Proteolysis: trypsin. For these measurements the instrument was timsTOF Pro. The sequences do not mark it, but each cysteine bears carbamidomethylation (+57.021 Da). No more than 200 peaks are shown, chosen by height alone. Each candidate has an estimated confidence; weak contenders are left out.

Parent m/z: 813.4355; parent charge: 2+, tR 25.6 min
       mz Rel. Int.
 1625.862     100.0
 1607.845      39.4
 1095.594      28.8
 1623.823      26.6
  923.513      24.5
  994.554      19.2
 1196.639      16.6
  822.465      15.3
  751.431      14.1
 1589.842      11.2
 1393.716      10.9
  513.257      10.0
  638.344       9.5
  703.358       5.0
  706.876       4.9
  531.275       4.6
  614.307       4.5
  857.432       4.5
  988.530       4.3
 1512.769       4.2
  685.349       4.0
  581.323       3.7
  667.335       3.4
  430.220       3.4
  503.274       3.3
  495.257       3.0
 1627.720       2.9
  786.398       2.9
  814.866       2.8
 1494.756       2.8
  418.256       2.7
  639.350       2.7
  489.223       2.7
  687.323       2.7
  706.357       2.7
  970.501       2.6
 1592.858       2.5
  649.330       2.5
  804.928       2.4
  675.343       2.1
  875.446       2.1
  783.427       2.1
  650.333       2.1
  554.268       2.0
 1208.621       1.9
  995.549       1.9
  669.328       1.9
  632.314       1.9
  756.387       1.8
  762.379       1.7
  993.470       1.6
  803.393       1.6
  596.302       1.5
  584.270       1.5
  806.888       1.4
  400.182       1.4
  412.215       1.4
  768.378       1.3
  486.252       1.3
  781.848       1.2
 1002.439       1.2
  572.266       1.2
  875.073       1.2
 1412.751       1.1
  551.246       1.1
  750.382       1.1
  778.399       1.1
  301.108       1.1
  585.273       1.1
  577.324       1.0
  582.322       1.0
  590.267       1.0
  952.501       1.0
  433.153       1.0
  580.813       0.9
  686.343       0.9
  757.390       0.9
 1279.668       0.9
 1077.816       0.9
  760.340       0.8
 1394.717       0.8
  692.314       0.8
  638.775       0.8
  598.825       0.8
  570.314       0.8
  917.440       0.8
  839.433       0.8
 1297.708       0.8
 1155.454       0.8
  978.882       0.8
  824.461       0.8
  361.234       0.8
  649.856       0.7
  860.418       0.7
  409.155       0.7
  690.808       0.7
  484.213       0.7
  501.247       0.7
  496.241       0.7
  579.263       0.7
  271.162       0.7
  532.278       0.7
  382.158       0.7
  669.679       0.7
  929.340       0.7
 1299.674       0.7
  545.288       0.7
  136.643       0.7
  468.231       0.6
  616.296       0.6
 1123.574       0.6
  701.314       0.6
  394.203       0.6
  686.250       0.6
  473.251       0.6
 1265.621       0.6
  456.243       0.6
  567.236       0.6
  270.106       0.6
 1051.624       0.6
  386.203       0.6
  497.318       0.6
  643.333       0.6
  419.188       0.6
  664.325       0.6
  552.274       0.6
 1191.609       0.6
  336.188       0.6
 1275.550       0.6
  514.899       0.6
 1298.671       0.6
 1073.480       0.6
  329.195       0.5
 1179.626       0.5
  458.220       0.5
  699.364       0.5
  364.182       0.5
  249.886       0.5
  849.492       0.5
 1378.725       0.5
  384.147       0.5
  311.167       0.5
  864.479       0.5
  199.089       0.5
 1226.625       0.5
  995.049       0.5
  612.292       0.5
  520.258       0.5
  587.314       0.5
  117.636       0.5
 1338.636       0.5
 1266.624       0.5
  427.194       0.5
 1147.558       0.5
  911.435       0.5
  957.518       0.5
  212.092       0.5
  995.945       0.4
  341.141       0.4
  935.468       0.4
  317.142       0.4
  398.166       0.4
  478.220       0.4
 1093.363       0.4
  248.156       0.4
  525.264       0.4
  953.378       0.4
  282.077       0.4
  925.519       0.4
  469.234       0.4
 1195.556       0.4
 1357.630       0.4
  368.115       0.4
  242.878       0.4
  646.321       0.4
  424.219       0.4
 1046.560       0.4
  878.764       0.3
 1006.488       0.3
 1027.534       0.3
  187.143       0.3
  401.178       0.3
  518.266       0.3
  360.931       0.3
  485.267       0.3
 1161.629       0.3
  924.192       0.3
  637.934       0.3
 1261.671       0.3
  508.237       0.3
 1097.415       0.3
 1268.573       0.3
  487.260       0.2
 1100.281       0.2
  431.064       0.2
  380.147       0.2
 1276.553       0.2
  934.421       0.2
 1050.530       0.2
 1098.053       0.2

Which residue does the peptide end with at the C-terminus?
Residue: lysine (K).

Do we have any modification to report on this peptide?
Nope.

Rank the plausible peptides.
1) LTNTTTATALGYGITK (secure, 99%)

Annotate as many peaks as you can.
248.156 y2; 418.256 y4; 581.323 y5; 638.344 y6; 751.431 y7; 822.465 y8; 923.513 y9; 994.554 y10; 1095.594 y11; 1196.639 y12; 598.825 y12^2+; 1297.708 y13; 706.357 y14^2+; 1512.769 y15; 430.220 b4; 531.275 b5; 632.314 b6; 703.358 b7; 875.446 b9; 988.530 b10; 1208.621 b12; 1265.621 b13; 1378.725 b14; 1179.626 y12-NH3; 1279.668 y13-H2O; 1393.716 y14-H2O; 1494.756 y15-H2O; 311.167 b3-H2O; 412.215 b4-H2O; 513.257 b5-H2O; 614.307 b6-H2O; 685.349 b7-H2O; 686.343 b7-NH3; 786.398 b8-H2O; 857.432 b9-H2O; 970.501 b10-H2O; 1027.534 b11-H2O; 187.143 a2; 804.928 p-NH3^2+; 1625.862 p; 317.142 int(TNT); 532.278 b5 isotope; 582.322 y5 isotope; 639.350 y6 isotope; 995.549 y10 isotope; 1266.624 b13 isotope; 1394.717 y14-H2O isotope

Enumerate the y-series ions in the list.
y2, y4, y5, y6, y7, y8, y9, y10, y11, y12, y13, y14 and y15.

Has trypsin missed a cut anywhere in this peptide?
Count: 0.